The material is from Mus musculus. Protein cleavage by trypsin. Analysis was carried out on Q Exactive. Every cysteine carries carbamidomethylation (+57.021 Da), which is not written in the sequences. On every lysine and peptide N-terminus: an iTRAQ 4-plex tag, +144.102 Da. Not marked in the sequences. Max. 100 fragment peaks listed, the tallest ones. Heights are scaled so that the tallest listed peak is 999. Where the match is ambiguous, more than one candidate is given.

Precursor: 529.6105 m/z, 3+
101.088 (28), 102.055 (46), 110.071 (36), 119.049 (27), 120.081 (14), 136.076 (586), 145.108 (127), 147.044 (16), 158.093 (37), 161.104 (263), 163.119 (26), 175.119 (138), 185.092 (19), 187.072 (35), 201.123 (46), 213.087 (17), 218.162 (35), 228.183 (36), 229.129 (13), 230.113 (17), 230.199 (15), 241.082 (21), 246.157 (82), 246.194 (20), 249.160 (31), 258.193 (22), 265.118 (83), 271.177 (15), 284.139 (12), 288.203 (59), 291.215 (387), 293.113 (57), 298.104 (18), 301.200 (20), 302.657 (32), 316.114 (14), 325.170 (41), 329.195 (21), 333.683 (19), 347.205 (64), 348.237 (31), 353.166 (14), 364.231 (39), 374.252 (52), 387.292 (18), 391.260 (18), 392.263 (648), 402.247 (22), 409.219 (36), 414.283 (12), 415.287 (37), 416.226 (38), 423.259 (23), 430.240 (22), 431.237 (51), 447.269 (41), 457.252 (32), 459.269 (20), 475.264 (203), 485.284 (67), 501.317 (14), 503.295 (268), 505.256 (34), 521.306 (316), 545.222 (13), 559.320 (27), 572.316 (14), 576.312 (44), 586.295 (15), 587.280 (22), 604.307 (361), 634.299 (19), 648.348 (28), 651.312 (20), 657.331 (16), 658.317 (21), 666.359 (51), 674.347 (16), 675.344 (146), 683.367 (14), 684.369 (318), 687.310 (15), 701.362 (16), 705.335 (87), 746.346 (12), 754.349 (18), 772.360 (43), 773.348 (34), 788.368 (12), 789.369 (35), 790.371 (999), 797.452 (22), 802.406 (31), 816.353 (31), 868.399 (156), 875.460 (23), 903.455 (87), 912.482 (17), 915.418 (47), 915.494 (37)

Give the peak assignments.
291.215	y1
392.263	y2
521.306	y3
684.369	y4
797.452	y5
912.482	y6
246.157	b1
347.205	b2
475.264	b3
604.307	b4
675.344	b5
790.371	b6
903.455	b7
374.252	y2-H2O
503.295	y3-H2O
666.359	y4-H2O
333.683	y4-H2O 2+
329.195	b2-H2O
457.252	b3-H2O
586.295	b4-H2O
587.280	b4-NH3
657.331	b5-H2O
658.317	b5-NH3
772.360	b6-H2O
773.348	b6-NH3
218.162	a1
447.269	a3
576.312	a4
875.460	a7
187.072	internal-AD
230.113	internal-TQ
265.118	internal-YE-CO
293.113	internal-YE
298.104	internal-EAD-H2O
316.114	internal-EAD
102.055	imm(E)
136.076	imm(Y)
145.108	whole tag

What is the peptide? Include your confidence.
TTQEADIYETK, probability 99%